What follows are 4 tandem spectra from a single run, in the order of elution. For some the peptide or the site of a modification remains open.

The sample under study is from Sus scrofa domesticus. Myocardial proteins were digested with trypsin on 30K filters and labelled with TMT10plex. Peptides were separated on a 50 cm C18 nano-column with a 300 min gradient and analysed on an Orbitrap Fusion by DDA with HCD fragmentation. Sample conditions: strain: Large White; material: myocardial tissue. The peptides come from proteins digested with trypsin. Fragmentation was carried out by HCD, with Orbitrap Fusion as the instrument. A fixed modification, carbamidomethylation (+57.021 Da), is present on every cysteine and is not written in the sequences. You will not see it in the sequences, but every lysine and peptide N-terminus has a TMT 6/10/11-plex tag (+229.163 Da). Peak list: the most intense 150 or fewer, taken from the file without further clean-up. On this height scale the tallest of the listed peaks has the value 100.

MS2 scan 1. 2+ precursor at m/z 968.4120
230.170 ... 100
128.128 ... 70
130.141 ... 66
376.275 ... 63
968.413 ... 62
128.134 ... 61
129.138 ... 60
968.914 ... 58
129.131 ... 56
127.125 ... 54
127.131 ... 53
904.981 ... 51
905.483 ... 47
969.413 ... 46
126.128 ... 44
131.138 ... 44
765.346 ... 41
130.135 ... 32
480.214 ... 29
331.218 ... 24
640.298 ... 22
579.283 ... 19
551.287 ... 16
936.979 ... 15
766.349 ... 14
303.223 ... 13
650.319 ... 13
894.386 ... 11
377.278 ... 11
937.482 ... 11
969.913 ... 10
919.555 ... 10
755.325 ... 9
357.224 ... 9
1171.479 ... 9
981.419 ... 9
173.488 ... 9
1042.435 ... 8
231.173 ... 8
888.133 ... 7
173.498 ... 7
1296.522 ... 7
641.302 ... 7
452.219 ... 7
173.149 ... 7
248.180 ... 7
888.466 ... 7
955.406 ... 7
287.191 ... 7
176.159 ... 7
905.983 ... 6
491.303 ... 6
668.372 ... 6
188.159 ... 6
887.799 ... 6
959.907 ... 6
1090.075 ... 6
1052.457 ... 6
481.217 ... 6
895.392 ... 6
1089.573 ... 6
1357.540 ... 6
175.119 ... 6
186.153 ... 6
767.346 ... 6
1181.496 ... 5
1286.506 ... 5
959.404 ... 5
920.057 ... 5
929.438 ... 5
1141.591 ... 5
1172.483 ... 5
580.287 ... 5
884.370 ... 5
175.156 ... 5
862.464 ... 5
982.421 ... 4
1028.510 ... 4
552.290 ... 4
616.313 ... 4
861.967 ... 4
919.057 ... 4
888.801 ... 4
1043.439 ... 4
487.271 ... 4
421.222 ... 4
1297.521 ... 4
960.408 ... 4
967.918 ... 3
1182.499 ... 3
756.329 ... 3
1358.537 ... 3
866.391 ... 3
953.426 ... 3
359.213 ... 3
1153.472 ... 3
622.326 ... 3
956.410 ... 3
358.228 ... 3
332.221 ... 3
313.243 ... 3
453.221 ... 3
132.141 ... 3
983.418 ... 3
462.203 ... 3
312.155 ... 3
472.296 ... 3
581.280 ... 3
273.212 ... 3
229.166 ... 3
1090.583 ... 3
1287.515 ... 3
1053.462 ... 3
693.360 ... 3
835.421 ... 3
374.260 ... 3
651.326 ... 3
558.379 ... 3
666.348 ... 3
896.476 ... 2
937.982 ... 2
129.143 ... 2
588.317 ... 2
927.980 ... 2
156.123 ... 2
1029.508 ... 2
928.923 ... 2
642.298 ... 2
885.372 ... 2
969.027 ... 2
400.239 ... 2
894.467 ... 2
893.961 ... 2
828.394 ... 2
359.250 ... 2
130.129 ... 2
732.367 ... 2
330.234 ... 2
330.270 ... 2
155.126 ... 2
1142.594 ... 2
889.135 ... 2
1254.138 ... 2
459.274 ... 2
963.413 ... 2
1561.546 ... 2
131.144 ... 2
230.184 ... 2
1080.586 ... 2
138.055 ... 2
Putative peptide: no peptide assigned
Neutral mass: 1934.809 Da

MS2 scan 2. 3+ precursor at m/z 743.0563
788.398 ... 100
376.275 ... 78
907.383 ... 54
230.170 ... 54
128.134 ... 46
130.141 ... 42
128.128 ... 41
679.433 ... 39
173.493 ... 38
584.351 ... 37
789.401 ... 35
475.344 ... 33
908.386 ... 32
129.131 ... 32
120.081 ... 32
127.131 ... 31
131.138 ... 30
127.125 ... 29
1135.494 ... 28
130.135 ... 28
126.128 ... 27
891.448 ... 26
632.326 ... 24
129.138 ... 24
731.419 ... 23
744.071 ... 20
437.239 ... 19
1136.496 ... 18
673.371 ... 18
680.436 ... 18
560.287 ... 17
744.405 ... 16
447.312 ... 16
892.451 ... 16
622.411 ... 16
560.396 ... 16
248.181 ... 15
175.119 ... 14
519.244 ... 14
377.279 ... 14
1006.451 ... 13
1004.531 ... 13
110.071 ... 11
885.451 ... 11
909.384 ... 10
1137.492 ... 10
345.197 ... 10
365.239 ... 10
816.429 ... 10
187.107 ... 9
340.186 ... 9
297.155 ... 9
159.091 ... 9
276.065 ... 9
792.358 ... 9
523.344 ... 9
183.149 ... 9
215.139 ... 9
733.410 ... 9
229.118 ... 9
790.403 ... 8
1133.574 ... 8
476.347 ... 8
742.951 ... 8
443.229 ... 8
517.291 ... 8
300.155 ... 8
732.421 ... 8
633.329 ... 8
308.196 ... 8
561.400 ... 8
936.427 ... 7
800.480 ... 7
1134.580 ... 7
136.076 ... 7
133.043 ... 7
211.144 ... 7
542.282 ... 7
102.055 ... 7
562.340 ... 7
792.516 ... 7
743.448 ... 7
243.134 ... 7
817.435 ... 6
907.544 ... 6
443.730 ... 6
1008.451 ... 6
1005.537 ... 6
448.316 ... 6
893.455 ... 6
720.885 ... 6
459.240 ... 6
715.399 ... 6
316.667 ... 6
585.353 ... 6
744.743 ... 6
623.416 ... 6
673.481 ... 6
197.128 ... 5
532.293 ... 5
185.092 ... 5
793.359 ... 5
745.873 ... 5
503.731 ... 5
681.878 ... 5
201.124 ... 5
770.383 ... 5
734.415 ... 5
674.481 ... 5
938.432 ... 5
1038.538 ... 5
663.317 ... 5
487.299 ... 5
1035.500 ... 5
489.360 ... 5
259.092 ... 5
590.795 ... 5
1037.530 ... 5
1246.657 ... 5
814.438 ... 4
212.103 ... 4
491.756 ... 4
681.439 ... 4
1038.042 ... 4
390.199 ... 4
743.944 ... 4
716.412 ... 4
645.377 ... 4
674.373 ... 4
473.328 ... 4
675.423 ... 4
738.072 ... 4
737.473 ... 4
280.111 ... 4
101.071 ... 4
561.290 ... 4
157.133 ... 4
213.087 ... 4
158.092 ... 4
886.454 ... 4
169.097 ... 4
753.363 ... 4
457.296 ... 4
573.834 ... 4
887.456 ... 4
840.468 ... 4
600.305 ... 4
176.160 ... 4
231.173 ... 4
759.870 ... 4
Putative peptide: no peptide assigned
Neutral mass: 2226.147 Da
Part of the spectrum fits: DNTLDPPLELCFPAQLR [z=3] - 175.119: y(1), 459.240: b(2), 487.299: y(4), 560.287: b(3), 584.351: y(5), 673.371: b(4), 731.419: y(6), 788.398: b(5), 885.451: b(6), 891.448: y(7), 1004.531: y(8), 1133.574: y(9), 1246.657: y(10)

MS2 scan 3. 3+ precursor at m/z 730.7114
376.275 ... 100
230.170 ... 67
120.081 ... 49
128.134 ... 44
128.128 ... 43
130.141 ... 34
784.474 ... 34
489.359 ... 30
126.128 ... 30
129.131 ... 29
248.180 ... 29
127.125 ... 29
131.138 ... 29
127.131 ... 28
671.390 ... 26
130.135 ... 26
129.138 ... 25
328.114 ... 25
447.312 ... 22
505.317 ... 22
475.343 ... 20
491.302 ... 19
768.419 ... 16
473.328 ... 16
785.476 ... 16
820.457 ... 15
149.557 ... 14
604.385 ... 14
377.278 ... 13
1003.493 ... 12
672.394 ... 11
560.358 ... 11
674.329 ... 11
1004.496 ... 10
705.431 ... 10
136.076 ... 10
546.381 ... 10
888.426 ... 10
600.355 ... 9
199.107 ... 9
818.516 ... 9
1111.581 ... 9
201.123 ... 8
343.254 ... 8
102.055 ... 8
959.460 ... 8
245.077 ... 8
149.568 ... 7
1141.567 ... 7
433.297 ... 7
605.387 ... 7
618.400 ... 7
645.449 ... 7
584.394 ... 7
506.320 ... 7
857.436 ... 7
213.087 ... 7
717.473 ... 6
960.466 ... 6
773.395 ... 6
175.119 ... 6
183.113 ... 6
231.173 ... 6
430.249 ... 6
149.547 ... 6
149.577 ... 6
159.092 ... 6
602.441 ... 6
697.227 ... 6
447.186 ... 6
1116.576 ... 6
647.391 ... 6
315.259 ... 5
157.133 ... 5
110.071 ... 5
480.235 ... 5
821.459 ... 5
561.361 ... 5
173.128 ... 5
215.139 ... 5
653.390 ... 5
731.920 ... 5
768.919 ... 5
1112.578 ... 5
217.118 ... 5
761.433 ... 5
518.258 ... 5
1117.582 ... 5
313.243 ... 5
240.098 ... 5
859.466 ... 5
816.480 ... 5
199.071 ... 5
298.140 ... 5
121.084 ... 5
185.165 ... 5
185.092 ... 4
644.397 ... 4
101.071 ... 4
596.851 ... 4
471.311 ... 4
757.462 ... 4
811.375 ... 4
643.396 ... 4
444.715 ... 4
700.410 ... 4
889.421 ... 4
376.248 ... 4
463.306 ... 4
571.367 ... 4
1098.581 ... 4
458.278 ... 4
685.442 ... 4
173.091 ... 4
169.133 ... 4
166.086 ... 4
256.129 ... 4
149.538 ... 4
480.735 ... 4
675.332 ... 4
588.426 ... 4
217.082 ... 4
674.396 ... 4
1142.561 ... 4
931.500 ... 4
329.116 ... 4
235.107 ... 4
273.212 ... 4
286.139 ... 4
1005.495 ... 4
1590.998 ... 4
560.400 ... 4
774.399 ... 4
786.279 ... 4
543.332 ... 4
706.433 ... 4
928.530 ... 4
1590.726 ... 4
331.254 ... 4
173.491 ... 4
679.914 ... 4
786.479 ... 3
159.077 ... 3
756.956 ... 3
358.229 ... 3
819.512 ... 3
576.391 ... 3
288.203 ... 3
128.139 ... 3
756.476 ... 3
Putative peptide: no peptide assigned
Neutral mass: 2189.112 Da
Part of the spectrum fits: AELGALPDDFIDSLEK [z=3] - 376.275: y(1), 430.249: b(2), 505.317: y(2), 543.332: b(3), 600.355: b(4), 618.400: y(3), 671.390: b(5), 705.431: y(4), 784.474: b(6), 820.457: y(5), 1111.581: b(9)

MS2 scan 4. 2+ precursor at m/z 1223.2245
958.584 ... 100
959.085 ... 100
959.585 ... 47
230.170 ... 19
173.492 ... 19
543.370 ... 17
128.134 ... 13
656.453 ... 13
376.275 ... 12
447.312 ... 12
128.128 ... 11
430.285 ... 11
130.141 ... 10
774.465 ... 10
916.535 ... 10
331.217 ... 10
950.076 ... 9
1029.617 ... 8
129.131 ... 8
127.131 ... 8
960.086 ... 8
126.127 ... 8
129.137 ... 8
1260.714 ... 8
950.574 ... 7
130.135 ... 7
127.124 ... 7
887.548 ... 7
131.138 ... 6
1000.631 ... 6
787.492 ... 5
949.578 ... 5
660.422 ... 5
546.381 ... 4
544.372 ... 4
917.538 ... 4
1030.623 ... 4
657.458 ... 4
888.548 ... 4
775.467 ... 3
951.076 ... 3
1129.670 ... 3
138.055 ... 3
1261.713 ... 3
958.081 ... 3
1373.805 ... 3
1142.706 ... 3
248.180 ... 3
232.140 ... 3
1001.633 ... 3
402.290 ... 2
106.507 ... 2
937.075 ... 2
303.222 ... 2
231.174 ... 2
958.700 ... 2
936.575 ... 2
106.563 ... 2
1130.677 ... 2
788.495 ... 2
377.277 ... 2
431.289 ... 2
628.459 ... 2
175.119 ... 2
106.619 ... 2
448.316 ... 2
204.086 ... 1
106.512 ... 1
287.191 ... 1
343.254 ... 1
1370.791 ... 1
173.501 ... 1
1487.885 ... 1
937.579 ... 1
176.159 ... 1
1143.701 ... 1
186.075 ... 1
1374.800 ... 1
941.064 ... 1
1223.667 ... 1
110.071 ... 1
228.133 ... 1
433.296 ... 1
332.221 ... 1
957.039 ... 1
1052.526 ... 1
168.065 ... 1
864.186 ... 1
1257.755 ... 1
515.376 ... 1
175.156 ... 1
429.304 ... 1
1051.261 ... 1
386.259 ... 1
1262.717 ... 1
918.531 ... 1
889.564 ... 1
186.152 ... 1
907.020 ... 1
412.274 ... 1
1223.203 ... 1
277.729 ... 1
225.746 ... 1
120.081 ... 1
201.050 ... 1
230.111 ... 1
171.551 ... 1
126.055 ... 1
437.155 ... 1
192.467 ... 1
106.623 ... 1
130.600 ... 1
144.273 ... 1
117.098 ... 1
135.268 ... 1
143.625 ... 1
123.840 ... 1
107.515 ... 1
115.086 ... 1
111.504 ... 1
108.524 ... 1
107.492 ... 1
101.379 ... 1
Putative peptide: no peptide assigned
Neutral mass: 2444.434 Da